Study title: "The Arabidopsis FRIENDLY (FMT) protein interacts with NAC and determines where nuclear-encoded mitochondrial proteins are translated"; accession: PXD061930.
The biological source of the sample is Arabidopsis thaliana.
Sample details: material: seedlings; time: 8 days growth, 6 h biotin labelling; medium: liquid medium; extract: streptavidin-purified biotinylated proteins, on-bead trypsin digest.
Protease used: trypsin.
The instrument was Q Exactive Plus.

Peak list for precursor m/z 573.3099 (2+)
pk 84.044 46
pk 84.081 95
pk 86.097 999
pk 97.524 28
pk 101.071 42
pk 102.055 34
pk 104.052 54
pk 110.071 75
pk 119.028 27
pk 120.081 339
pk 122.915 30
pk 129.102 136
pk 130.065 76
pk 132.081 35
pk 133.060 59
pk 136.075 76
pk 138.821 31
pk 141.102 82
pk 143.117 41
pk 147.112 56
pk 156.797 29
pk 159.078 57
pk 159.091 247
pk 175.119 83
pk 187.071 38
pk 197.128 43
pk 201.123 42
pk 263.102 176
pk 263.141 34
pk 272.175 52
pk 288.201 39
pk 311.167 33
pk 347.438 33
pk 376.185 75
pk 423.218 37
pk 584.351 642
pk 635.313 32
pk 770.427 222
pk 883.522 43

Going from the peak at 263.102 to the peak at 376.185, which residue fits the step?
Peak-to-peak difference 113.083; matches leucine or isoleucine (L/I), residue mass 113.084.

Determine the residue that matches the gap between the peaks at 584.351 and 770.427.
The residue mass of tryptophan (W) is 186.079, which matches the gap of 186.076.

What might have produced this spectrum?
FDIWPVNVR
Reliability: 0.98

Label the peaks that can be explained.
y1 at 175.119, y5 at 584.351, y6 at 770.427, y7 at 883.522, b2 at 263.102, b3 at 376.185, internal PV at 197.128, immonium L/I at 86.097, immonium F at 120.081, immonium W at 159.091

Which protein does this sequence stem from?
Autophagy-related protein 2 (ATG2, F8S296), residues 1618 to 1626; it is shared, with other genes numbering 3.

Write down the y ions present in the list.
y1, y5, y6 and y7.

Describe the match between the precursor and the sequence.
+2.0 ppm, based on a calculated m/z of 573.3087.

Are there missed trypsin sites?
No site was missed.